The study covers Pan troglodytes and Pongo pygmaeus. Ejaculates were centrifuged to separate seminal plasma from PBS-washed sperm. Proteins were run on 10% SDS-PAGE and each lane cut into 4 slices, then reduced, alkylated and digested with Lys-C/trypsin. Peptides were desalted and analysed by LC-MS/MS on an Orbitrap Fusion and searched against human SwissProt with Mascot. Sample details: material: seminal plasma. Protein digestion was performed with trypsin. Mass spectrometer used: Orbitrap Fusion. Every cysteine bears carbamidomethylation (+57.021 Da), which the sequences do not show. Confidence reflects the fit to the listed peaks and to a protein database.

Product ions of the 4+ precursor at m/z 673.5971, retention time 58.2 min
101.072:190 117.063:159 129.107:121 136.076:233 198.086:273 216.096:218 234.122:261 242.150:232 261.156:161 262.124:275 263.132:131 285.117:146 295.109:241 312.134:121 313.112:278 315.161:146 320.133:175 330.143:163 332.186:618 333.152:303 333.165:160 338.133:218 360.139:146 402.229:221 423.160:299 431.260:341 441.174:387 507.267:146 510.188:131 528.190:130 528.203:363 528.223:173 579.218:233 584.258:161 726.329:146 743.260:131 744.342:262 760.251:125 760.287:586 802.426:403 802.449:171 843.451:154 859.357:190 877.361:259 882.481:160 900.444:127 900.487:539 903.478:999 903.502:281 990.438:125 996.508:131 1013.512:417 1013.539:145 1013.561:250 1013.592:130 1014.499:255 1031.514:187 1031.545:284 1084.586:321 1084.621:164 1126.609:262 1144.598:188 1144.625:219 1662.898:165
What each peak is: 402.229 [y4]; 1662.898 [y15]; 882.481 [y16++ +T]; 744.342 [b7]; 726.329 [b7-H2O]; 136.076 [immonium Y]
Proposed peptide: TPESLESLATSFSSPHYITLKPASK (possible, 60%)
Observed mass: 2690.359 Da